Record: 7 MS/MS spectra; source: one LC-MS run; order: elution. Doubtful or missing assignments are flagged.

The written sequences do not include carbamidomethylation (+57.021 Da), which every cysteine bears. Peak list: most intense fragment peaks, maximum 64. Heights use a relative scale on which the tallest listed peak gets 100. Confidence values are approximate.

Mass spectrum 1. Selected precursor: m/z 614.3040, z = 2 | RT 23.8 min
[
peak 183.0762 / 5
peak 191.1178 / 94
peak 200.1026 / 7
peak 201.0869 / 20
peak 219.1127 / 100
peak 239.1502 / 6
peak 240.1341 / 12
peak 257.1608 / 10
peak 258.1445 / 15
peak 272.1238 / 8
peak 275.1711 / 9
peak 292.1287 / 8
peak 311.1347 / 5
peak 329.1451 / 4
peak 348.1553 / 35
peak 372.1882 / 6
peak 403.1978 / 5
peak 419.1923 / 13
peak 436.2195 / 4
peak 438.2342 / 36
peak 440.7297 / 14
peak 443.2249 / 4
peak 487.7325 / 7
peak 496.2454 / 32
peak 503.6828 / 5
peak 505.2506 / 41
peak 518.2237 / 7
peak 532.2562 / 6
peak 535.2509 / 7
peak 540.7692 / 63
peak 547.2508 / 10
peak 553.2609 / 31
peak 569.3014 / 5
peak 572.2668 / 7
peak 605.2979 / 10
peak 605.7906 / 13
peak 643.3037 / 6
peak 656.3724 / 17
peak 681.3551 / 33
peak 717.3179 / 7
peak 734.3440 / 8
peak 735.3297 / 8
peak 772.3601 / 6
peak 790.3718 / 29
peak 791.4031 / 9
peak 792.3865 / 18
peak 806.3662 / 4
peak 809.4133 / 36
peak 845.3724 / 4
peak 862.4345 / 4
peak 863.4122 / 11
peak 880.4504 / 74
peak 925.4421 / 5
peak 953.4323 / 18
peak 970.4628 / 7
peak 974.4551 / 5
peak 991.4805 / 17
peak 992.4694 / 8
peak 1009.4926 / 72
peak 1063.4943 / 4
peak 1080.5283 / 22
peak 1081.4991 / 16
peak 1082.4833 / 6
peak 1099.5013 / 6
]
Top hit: FAEAQKDYQK, 0.99
Modified residues: none | Mass error: +0.2 ppm | Explained intensity: 86% | Source protein: Mitochondrial import receptor subunit-like protein (CTHT_0062880, G0SE88) | Organism: Chaetomium thermophilum | Order taken from the database: none
Annotation: {"internal AE-H2O": 183.0762, "a2": 191.1178, "internal AQ": 200.1026, "internal AE": 201.0869, "b2": 219.1127, "y2-H2O": 257.1608, "y2-NH3": 258.1445, "internal AEA": 272.1238, "y2": 275.1711, "internal YQ": 292.1287, "internal EAQ-H2O": 311.1347, "internal EAQ": 329.1451, "b3": 348.1553, "internal QKD": 372.1882, "b4": 419.1923, "y3": 438.2342, "y7++": 440.7297, "internal AQKD": 443.2249, "y8-H2O++": 496.2454, "y8++": 505.2506, "y4-H2O": 535.2509, "y9++": 540.7692, "b5": 547.2508, "y4": 553.2609, "prec-H2O++": 605.2979, "prec-NH3++": 605.7906, "y5": 681.3551, "b7-H2O": 772.3601, "b7": 790.3718, "y6-H2O": 791.4031, "y6-NH3": 792.3865, "y6": 809.4133, "y7-H2O": 862.4345, "y7": 880.4504, "a8": 925.4421, "b8": 953.4323, "y8-H2O": 991.4805, "y8-NH3": 992.4694, "y8": 1009.4926, "y9": 1080.5283, "b9": 1081.4991}

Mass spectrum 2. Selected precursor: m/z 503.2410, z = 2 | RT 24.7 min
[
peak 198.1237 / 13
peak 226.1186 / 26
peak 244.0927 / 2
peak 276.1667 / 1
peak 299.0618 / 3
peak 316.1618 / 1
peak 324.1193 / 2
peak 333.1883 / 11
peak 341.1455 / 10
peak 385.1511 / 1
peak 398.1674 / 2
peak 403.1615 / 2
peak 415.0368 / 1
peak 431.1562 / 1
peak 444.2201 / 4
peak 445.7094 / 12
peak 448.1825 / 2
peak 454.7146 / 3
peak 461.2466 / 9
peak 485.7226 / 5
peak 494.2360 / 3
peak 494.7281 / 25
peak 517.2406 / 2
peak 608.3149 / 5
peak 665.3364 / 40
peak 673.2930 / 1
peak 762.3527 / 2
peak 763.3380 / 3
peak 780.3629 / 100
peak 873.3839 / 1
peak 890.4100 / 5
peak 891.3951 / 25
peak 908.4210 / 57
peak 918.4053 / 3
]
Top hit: PQDGFQGTR, 0.99
Modified residues: none | Mass error: -0.1 ppm | Explained intensity: 95% | Source protein: NADH-ubiquinone oxidoreductase 49 kDa subunit-like protein (CTHT_0057080, G0SCG0) | Organism: Chaetomium thermophilum | Order taken from the database: T8-R9
Annotation: {"a2": 198.1237, "b2": 226.1186, "internal QD": 244.0927, "y2": 276.1667, "y3-NH3": 316.1618, "b3-NH3": 324.1193, "y3": 333.1883, "b3": 341.1455, "b4": 398.1674, "y4-NH3": 444.2201, "y8-H2O++": 445.7094, "internal QDGF": 448.1825, "y8++": 454.7146, "y4": 461.2466, "prec-H2O++": 494.2360, "prec-NH3++": 494.7281, "y5": 608.3149, "y6": 665.3364, "b6": 673.2930, "y7-H2O": 762.3527, "y7-NH3": 763.3380, "y7": 780.3629, "y8-H2O": 890.4100, "y8-NH3": 891.3951, "y8": 908.4210}

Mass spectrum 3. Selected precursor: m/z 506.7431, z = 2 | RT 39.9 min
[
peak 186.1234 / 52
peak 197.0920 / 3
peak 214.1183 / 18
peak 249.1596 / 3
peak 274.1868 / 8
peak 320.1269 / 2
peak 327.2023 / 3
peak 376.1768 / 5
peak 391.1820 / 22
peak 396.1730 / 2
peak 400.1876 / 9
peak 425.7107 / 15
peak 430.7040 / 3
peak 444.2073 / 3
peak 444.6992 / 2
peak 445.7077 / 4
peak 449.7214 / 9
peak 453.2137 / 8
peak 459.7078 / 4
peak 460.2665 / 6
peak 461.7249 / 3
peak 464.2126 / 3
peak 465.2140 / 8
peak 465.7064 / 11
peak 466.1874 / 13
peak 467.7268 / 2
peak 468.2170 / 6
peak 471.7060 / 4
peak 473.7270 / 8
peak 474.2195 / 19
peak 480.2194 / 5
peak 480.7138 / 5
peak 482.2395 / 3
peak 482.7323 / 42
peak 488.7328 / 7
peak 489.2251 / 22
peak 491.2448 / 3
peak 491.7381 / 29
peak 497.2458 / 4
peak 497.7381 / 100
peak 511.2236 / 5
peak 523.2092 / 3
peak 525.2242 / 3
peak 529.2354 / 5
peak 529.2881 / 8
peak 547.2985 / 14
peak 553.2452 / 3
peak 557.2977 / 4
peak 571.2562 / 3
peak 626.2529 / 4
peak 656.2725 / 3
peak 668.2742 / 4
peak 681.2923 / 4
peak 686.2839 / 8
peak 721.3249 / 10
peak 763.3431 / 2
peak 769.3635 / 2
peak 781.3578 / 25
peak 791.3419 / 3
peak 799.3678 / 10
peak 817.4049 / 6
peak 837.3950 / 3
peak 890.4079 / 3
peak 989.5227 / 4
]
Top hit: NVLDSWVR, carrying an aluminium ion in place of three protons (+23.958 Da) at an undetermined site, 0.90
Source protein: ATP synthase subunit 4 (CTHT_0003360, G0RZL3) | Organism: Chaetomium thermophilum
Annotation: {"a2": 186.1234, "b2-NH3": 197.0920, "b2": 214.1183, "y2": 274.1868, "b3": 327.2023, "y6-H2O++": 391.1820, "y6++": 400.1876, "y7++": 449.7214, "y3": 460.2665, "b4": 466.1874, "prec-H2O++": 497.7381, "y4-H2O": 529.2881, "y4": 547.2985, "y5-H2O": 668.2742, "y5": 686.2839, "y6-H2O": 781.3578, "y6": 799.3678}

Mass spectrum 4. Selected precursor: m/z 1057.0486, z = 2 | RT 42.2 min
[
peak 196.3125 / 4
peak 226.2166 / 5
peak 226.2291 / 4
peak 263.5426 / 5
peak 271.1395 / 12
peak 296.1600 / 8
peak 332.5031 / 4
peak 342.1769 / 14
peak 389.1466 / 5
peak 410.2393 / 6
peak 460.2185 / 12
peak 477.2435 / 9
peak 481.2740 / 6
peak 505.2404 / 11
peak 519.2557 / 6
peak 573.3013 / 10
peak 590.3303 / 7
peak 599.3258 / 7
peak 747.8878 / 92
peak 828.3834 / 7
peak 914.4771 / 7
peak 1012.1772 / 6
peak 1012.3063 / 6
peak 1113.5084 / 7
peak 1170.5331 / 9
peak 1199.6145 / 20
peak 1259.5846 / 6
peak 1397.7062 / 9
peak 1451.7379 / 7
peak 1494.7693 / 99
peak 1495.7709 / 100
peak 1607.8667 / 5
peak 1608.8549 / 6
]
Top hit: GVNAYIPPTPTSPFAPAGAAGR picked at isotope +1, 0.90
Modified residues: none | Explained intensity: 75% | Source protein: chitin synthase (CTHT_0030060, G0S3N8) | Organism: Chaetomium thermophilum | Order taken from the database: G1-N3, P8-T9, P10-S12, P13-A15, P16-R22
Annotation: {"b3": 271.1395, "internal PPT": 296.1600, "b4": 342.1769, "a5": 477.2435, "b5": 505.2404, "y7": 599.3258, "y16++": 747.8878, "y10": 914.4771, "y13": 1199.6145, "y15": 1397.7062, "y16": 1494.7693, "y16 isotope": 1495.7709, "y17": 1607.8667}

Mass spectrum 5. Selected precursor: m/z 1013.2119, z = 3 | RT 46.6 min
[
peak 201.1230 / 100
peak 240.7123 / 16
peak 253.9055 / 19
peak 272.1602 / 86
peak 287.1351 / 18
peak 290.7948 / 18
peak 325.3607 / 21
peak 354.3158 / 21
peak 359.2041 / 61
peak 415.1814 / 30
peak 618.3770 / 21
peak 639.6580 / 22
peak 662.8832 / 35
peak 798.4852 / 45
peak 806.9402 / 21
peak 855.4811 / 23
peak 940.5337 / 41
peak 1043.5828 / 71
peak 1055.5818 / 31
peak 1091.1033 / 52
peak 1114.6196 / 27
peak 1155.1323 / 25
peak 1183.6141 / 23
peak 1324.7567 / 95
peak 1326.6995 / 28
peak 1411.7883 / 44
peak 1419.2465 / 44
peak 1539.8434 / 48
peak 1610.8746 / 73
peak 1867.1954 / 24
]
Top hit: SIALDDLEATQGLVAGASPLAGSTPTLKPSR picked at isotope +1, 0.85
Modified residues: none | Explained intensity: 72% | Source protein: Uncharacterized protein (CTHT_0074490, G0SI49) | Organism: Chaetomium thermophilum | Order taken from the database: S1-I2, D5-L7, E8-Q11, G12-L13, G16-A17, P19-L20, G22-T24, P25-K28, P29-R31
Annotation: {"b2": 201.1230, "b3": 272.1602, "internal TQG": 287.1351, "y3": 359.2041, "internal ALDD": 415.1814, "y13++": 662.8832, "y7": 798.4852, "y18++": 855.4811, "y20++": 940.5337, "y10": 1043.5828, "y11": 1114.6196, "y24++": 1155.1323, "y13": 1324.7567, "y27++": 1326.6995, "y14": 1411.7883, "y16": 1539.8434, "y17": 1610.8746}

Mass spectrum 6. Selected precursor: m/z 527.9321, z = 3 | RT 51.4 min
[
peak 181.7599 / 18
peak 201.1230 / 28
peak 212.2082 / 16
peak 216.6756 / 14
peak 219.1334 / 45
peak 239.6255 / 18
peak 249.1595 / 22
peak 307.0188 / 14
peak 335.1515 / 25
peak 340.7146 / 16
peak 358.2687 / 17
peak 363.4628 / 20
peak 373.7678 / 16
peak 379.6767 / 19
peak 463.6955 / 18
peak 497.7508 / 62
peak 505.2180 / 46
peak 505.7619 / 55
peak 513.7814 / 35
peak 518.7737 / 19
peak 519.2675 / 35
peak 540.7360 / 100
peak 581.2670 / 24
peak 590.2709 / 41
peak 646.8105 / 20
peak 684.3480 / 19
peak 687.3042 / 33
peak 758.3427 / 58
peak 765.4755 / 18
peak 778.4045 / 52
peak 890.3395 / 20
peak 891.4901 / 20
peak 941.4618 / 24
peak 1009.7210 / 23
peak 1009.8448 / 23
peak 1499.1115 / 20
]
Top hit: none found

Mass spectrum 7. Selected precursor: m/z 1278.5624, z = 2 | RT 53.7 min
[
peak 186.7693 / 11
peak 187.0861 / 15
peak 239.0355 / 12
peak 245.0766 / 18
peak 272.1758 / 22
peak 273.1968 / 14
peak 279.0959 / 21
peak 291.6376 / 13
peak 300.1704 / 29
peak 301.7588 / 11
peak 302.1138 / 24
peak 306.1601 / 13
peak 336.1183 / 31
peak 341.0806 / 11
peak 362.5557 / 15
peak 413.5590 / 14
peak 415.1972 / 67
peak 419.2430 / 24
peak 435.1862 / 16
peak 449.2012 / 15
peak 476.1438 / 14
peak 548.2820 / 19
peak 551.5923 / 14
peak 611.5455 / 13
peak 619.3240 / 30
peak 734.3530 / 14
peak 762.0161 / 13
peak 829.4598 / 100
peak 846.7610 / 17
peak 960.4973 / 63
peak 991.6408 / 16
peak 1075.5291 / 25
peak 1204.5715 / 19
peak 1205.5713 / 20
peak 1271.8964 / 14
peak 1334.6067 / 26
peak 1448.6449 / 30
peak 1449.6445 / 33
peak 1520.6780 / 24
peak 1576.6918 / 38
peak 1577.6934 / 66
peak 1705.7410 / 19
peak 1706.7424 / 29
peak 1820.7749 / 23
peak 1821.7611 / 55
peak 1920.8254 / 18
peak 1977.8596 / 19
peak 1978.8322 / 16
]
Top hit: LWDYGVDEGADEEDMPLAELMR picked at isotope +2, 0.99
Modified residues: none | Explained intensity: 67% | Source protein: Palmitoyltransferase PFA4 (PFA4, G0SCX0) | Organism: Chaetomium thermophilum | Order taken from the database: L1-W2, Y4-V6, G9-A10, D11-E12, P16-L17, M21-R22
Annotation: {"internal DE": 245.0766, "a2": 272.1758, "internal DY": 279.0959, "b2": 300.1704, "internal WD": 302.1138, "y2": 306.1601, "internal DYG": 336.1183, "b3": 415.1972, "y3": 419.2430, "internal DYGV": 435.1862, "y4": 548.2820, "y5": 619.3240, "b6": 734.3530, "y7": 829.4598, "y8": 960.4973, "y9": 1075.5291, "y10": 1204.5715, "y10 isotope": 1205.5713, "y12": 1448.6449, "y12 isotope": 1449.6445, "y14": 1576.6918, "y14 isotope": 1577.6934, "y15": 1705.7410, "y15 isotope": 1706.7424, "y16": 1820.7749}

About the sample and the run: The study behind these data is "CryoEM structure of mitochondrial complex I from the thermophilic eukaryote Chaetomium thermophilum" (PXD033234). Material from Thermochaetoides thermophila was analysed. Experimental condition: material: purified mitochondrial complex I. The digest was prepared with trypsin. For these measurements the instrument was Orbitrap Fusion Lumos and fragmentation was done by HCD.